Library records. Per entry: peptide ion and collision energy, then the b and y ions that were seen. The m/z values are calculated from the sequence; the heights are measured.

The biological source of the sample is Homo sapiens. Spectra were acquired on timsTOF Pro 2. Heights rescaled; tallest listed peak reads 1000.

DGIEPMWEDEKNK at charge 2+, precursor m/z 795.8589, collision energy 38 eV
BEGIN PEAKS
* 415.182 : 787 b4
* 518.293 : 950 y4
* 633.320 : 759 y5
* 643.276 : 404 b6
* 762.363 : 468 y6
* 948.442 : 1000 y7
* 1176.535 : 503 y9
* 1305.578 : 234 y10
* 1330.562 : 518 b11
END PEAKS

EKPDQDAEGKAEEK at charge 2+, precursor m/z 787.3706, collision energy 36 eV
BEGIN PEAKS
* 276.155 : 661 y2
* 405.198 : 788 y3
* 470.225 : 1000 b4
* 476.235 : 758 y4
* 713.310 : 533 b6
* 784.347 : 491 b7
* 790.394 : 485 y7
* 861.431 : 563 y8
* 913.390 : 212 b8
* 1104.517 : 503 y10
* 1298.586 : 867 b12
* 1316.596 : 497 y12
* 1427.629 : 406 b13
END PEAKS

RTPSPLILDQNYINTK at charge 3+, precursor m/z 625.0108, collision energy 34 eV
BEGIN PEAKS
* 248.160 : 392 y2
* 442.241 : 387 b4
* 475.287 : 367 y4
* 638.351 : 283 y5
* 652.378 : 479 b6
* 765.462 : 692 b7
* 813.436 : 317 b14++
* 878.546 : 546 b8
* 880.452 : 475 y7
* 995.479 : 1000 y8
* 1108.563 : 296 y9
* 1121.631 : 254 b10
* 1221.647 : 238 y10
END PEAKS